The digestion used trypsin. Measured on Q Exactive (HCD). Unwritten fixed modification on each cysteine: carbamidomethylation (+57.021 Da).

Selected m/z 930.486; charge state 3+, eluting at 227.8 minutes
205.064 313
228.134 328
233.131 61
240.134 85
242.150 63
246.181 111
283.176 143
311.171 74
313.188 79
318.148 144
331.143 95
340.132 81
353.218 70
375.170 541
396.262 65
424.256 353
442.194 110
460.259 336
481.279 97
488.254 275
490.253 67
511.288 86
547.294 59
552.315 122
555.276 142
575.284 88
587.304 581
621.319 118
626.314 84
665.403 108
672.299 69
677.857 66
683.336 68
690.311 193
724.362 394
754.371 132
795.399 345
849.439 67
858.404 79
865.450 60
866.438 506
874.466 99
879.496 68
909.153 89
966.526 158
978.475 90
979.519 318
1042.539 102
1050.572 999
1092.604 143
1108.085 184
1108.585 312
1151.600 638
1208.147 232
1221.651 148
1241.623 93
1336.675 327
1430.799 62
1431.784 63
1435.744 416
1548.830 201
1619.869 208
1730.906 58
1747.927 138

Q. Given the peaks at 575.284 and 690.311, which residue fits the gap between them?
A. Taking the difference yields 115.027, in agreement with aspartate (D), residue mass 115.027.

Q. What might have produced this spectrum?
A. GLGM[+15.9949]ISDPAALQAIVDELLAAHPDEVK
How sure: high, 99%

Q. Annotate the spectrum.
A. 205.064 is GM[+15.9949] internal, 228.134 is b3, 240.134 is PAA internal, 242.150 is LQ internal, 246.181 is y2, 311.171 is b4-CH4SO, 313.188 is ALQ internal, 318.148 is LGM[+15.9949] internal, 353.218 is PAAL internal, 375.170 is b4, 424.256 is b5-CH4SO, 460.259 is a5, 481.279 is PAALQ internal, 488.254 is b5, 490.253 is y4, 511.288 is b6-CH4SO, 547.294 is a6, 552.315 is PAALQA internal, 575.284 is b6, 587.304 is y5, 626.314 is b7-CH4SO, 672.299 is b7-H2O, 690.311 is b7, 724.362 is y6, 795.399 is y7, 858.404 is b9, 866.438 is y8, 874.466 is y16^2+, 909.153 is prec-CH4SO^3+, 966.526 is y18^2+, 979.519 is y9, 1050.572 is y20^2+, 1092.604 is y10, 1108.085 is y21^2+, 1108.585 is y21^2+ isotope, 1151.600 is y22^2+, 1208.147 is y23^2+, 1221.651 is y11, 1241.623 is b13, 1336.675 is y12, 1435.744 is y13, 1548.830 is y14, 1619.869 is y15, 1730.906 is y16-NH3, 1747.927 is y16

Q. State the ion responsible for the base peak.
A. m/z 1050.572 is identified as y20^2+, representing the last 20 residues (PAALQAIVDELLAAHPDEVK), charge 2+.

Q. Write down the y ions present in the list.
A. y2, y4, y5, y6, y7, y8, y9, y10, y11, y12, y13, y14, y15, y16, y18, y20, y21, y22 and y23.

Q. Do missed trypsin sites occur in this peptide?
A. None present.

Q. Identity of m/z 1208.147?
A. The m/z 1208.147 peak is y23^2+, meaning the last 23 residues (ISDPAALQAIVDELLAAHPDEVK), charge 2+.